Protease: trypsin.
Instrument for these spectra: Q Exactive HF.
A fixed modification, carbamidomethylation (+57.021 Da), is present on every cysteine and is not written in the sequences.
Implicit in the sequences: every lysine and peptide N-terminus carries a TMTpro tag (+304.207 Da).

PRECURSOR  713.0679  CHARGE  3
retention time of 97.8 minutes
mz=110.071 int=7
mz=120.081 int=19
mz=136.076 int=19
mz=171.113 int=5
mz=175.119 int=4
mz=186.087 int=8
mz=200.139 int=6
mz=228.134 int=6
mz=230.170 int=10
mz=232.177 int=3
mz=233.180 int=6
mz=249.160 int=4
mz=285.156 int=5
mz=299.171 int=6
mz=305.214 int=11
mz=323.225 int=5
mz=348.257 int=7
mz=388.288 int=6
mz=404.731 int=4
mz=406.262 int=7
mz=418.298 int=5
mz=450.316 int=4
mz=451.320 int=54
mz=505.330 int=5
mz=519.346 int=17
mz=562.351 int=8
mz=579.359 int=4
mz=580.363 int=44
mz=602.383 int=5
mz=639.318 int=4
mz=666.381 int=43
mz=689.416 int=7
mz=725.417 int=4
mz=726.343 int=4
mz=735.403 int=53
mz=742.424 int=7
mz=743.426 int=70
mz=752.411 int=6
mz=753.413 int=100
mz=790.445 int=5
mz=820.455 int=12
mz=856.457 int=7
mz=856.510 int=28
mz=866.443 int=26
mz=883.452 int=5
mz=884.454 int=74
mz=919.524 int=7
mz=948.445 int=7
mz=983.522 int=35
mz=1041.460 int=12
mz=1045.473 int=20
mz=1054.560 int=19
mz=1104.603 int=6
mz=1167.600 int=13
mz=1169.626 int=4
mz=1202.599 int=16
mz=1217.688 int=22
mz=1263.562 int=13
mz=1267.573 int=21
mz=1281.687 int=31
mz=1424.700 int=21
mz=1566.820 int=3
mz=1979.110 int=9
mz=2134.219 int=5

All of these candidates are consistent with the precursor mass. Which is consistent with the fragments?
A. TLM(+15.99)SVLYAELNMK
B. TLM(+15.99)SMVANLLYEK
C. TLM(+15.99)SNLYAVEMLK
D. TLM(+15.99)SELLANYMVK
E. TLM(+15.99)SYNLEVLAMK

Choice B, TLM(+15.99)SMVANLLYEK. Per candidate, the matched b and y ions number 5 for A, 12 for B, 5 for C, 5 for D and 5 for E.

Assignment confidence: almost certain
Identified fragments:
mz,ion
753.41,b4
884.45,b5
743.43,y3
451.32,y1
735.40,b4-H2O
580.36,y2
666.38,b3
983.52,b6
1281.69,b9
856.51,y4
866.44,b5-H2O
1217.69,b9-CH4SO
1054.56,b7
136.08,immonium Y
519.35,b2
820.46,b5-CH4SO
305.21,whole tag
186.09,int. AN
562.35,y2-H2O
919.52,b6-CH4SO
689.42,b4-CH4SO
406.26,b1
856.46,a5
1104.60,b8-CH4SO
299.17,int. ANL
200.14,int. NL-CO
228.13,int. NL
285.16,int. VAN
171.11,int. VA
602.38,b3-CH4SO
725.42,y3-H2O